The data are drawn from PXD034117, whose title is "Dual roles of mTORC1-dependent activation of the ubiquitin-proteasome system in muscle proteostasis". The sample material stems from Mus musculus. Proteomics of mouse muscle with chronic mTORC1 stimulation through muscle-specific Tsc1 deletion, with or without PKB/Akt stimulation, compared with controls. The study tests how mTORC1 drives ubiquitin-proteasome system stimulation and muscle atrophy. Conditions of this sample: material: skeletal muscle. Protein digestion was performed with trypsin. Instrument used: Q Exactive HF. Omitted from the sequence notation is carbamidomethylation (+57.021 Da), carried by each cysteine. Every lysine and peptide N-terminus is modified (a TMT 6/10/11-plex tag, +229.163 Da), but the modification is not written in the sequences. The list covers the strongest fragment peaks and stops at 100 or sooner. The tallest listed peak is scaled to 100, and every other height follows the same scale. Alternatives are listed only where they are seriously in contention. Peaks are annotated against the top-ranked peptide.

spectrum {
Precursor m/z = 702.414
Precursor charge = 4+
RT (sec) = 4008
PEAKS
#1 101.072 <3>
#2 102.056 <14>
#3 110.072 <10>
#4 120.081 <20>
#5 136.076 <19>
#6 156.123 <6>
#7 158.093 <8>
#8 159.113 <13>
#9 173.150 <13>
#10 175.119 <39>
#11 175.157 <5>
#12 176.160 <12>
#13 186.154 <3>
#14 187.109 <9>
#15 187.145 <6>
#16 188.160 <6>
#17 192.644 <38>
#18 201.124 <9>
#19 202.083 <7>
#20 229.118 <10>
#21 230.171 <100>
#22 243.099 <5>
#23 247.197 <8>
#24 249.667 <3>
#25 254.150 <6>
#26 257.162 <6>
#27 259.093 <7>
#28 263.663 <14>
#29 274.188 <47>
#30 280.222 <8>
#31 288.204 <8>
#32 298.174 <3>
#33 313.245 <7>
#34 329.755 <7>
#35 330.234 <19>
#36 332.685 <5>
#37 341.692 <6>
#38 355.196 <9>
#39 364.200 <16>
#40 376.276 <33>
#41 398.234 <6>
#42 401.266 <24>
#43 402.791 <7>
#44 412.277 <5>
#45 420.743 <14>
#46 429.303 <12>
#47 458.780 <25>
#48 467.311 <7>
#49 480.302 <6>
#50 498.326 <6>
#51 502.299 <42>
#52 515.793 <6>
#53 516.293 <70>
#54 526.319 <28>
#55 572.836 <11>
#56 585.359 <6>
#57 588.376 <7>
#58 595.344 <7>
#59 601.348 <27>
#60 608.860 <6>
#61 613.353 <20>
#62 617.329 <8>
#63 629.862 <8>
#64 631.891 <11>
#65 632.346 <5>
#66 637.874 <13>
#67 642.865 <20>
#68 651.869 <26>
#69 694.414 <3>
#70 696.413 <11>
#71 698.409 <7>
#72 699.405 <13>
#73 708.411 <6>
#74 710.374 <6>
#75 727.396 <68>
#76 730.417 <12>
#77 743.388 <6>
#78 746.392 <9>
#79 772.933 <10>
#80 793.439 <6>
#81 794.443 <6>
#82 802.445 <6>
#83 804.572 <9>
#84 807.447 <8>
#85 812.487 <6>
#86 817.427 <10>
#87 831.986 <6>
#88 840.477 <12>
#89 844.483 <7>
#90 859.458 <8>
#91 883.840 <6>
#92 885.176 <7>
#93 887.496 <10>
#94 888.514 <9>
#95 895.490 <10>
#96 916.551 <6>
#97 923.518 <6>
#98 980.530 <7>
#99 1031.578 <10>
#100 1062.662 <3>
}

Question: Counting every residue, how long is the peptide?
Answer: Peptide length = 17 residues.

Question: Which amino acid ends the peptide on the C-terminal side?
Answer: K, lysine.

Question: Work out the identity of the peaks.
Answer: y1 376.28, y3 804.57, y3(2+) 402.79, y4(2+) 467.31, y5 1062.66, y6(2+) 588.38, y7(2+) 631.89, y8(2+) 696.41, y11(2+) 831.99, b3(2+) 401.27, b4 916.55, b4(2+) 458.78, b5 1031.58, b5(2+) 516.29, b6(2+) 572.84, b7(2+) 601.35, b8(2+) 651.87, b9(2+) 708.41, b10(2+) 772.93, b8-H2O(2+) 642.87, b9-H2O(2+) 699.41, b11-H2O(2+) 807.45, immonium E 102.06, tag ion 230.17

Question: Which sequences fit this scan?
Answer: KVDDDLGTIESLEEAKK (confidence 99%)